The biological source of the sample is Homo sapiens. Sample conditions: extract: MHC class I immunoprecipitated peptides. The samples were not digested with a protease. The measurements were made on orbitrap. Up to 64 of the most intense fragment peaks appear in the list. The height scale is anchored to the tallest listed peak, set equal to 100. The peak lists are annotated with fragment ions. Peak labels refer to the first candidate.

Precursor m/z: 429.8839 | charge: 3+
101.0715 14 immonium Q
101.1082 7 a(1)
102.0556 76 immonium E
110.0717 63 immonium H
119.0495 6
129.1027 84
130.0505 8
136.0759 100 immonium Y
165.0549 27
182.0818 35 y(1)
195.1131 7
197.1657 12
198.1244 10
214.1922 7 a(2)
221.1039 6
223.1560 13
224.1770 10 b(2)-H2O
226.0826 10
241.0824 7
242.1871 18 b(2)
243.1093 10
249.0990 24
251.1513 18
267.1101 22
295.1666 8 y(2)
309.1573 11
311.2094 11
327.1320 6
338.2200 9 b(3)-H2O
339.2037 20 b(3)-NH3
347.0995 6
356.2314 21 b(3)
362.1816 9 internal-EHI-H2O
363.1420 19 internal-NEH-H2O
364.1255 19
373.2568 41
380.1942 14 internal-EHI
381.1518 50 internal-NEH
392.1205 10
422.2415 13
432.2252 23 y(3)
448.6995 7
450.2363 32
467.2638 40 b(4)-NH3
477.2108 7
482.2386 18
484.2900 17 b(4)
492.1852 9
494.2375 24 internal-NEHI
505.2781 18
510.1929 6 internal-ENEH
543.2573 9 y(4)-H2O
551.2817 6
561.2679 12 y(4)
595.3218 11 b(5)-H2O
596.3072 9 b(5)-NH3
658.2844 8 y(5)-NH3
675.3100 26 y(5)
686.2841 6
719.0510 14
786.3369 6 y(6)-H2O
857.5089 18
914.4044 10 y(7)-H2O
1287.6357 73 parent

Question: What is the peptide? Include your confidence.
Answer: KLNQENEHIY
Certainty: 0.99
Also possible: nothing close

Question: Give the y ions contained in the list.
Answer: y1, y2, y3, y4 and y5.

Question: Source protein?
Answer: PAT complex subunit CCDC47 (CCDC47, Q96A33), residues 196 to 205.

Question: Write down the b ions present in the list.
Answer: b2, b3 and b4.

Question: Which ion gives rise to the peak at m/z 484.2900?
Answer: m/z 484.2900 = b(4); the first 4 residues (KLNQ), charge 1+.